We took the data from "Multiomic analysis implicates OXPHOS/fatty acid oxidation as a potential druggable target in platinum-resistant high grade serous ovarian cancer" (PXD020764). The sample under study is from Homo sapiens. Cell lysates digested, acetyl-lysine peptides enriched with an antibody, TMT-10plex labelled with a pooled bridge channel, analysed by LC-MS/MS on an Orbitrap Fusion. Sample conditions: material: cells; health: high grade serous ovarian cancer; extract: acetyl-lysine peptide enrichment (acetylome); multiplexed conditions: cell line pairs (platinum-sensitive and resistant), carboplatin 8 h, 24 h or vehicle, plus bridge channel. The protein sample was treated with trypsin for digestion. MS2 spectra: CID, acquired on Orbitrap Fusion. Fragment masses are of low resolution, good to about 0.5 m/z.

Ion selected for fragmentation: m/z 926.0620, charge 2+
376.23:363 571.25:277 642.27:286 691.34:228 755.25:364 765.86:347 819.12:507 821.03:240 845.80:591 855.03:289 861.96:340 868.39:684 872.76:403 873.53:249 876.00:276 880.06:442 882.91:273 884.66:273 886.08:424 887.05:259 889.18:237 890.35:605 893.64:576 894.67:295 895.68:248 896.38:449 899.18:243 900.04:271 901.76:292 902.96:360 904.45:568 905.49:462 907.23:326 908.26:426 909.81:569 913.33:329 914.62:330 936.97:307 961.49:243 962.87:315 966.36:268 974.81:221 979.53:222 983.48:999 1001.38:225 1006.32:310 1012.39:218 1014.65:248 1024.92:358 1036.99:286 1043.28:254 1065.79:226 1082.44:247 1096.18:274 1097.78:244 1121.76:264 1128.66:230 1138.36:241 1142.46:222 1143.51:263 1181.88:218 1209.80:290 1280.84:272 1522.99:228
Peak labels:
* 886.08 = y7
* 983.48 = y8
* 1209.80 = y10
* 1280.84 = y11
* 571.25 = b3
* 642.27 = b4
* 755.25 = b5
* 868.39 = b6
* 966.36 = y8-NH3
* 887.05 = y7 isotope
Proposed peptide: (+229.16)-VLEALLPLK(+42.01)GLEER (probable, 90%)
Modifications: a TMT 6/10/11-plex tag on the N-terminus and acetylation on K9
Chemical formula: C82[13C]4H148N19[15N]O24
Calculated monoisotopic mass: 1850.1080 Da
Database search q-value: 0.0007
Source protein: Fatty acid synthase (FASN, P49327)
Taxon: Homo sapiens
Neutral mass: 1850.109 Da
Residues whose order the peaks leave open: V1-E3, L8-R14